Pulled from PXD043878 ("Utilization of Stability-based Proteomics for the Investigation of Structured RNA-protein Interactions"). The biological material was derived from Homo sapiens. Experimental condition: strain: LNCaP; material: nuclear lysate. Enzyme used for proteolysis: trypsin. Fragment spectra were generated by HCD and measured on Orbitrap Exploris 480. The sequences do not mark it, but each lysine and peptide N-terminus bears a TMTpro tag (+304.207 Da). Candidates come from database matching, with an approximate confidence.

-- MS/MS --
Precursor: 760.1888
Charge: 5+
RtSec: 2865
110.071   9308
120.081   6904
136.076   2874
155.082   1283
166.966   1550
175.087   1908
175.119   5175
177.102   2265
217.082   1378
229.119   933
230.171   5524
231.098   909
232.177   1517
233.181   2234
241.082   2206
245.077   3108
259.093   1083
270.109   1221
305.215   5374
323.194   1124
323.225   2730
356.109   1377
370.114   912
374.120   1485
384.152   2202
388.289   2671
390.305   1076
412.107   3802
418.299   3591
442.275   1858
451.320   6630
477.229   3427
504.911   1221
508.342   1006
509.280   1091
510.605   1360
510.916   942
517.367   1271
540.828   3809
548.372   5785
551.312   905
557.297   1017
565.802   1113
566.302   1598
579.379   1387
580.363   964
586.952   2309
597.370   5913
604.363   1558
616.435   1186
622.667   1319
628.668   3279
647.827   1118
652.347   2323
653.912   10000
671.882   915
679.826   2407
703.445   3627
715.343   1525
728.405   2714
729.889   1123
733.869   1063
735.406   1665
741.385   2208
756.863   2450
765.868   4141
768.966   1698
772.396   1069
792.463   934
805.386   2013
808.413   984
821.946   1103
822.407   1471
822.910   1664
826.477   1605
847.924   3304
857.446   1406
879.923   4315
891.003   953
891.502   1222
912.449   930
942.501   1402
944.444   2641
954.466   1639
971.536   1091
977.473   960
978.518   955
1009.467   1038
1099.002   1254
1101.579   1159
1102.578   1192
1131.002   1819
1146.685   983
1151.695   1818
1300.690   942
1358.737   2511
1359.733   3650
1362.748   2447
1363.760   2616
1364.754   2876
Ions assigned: 451.320 y1 +K; 548.372 y2 +P; 540.828 y6^2; 597.370 y7^2 +I; 653.912 y8^2 +I; 703.445 y9^2 +V; 768.966 y10^2 +M; 826.477 y11^2 +D; 891.003 y12^2 +E; 442.275 b1 +H; 805.386 b4 +TM[Oxidation]D; 679.826 b9^2; 715.343 b10^2 +A; 477.229 b10^3; 765.868 b11^2 +T; 510.916 b11^3; 822.407 b12^2 +L; 879.923 b13^2 +D; 586.952 b13^3; 944.444 b14^2 +E; 1131.002 b17^2 +EED; 741.385 b4-CH4SO; 756.863 b11-H2O^2; 270.109 int(DGP); 356.109 int(DEE-H2O); 374.120 int(DEE); 110.071 immonium H; 136.076 immonium Y; 305.215 tag ion; 822.910 b12^2 isotope; 891.502 y12^2 isotope
ID: HTM[Oxidation]DGPRQDATLDEEEDMVIIYNRVPK - 99%
Modified residues: oxidation on M3; Precursor error: +0.5 ppm; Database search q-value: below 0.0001